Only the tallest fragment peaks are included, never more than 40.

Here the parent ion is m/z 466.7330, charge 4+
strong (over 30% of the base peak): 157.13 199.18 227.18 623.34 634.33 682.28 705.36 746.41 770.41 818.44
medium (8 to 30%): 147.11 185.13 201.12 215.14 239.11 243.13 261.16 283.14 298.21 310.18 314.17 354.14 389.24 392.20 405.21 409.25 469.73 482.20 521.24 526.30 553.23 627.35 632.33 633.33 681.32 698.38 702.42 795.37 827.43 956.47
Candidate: THDQAELIEEATHLEK
Match confidence: very strong
Chemical formula: C79H126N22O30
Calculated monoisotopic mass: 1862.9010 Da
Cleavages seen: 13 of 15
Organism: Bdellovibrio bacteriovorus
Observed mass: 1862.903 Da
Marked peaks: 147.11 = y1, 389.24 = y3, 526.30 = y4, 627.35 = y5, 314.17 = y5^2, 698.38 = y6, 827.43 = y7, 956.47 = y8, 239.11 = b2, 354.14 = b3, 482.20 = b4, 553.23 = b5, 682.28 = b6, 795.37 = b7, 405.21 = y7-18^2, 469.73 = y8-18^2

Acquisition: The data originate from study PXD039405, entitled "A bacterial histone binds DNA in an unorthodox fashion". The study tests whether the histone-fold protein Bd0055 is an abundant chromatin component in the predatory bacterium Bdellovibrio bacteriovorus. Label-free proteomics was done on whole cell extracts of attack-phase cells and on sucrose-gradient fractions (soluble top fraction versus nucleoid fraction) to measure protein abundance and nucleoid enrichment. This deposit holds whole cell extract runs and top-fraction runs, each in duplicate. Proteolytic enzyme: trypsin. Fragmentation: HCD.